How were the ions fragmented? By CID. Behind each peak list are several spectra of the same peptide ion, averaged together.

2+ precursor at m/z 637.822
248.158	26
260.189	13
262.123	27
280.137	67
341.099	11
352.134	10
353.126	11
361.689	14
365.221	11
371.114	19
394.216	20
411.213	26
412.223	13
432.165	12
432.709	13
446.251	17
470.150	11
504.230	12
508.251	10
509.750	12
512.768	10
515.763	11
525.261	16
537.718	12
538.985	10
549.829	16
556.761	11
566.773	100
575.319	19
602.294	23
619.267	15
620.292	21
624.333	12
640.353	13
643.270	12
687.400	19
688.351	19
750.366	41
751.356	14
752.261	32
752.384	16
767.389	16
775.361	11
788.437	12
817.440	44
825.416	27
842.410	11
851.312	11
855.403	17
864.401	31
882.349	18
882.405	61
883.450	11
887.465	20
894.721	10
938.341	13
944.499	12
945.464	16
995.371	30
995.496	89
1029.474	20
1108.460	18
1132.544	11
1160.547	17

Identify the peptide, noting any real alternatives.
AAHLDELNYTK
Confidence: very high

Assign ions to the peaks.
248.158  y2
411.213  y3
525.261  y4
767.389  y6
882.405  y7
995.496  y8
1132.544  y9
566.773  y9++
602.294  y10++
280.137  b3
508.251  b5
750.366  b7
864.401  b8
432.709  b8++
262.123  b3-H2O
619.267  b6-H2O
412.223  y3 isotope